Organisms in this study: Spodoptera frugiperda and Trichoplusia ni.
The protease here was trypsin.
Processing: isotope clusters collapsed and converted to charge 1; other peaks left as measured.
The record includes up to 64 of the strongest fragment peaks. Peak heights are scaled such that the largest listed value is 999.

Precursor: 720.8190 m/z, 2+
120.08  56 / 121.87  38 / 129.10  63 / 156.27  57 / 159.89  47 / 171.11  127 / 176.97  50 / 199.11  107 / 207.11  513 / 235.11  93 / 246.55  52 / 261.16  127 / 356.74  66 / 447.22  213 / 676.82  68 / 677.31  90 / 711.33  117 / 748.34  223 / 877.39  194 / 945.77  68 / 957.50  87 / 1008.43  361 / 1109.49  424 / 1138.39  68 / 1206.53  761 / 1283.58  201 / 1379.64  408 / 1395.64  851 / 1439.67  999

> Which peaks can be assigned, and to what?
261.16 [y2]; 447.22 [y4]; 748.34 [y7]; 877.39 [y8]; 1008.43 [y9]; 1109.49 [y10]; 1206.53 [y11]; 677.31 [y12(2+)]; 235.11 [b2]; 129.10 [y1-H2O]; 207.11 [a2]; 171.11 [PT-CO internal]; 199.11 [PT internal]; 120.08 [F immonium]

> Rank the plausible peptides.
SFPTMESVN[Deamidated]GENK [highly likely]

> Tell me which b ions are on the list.
b2.

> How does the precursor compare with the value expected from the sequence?
The computed m/z is 720.8192; the error is therefore -0.3 ppm.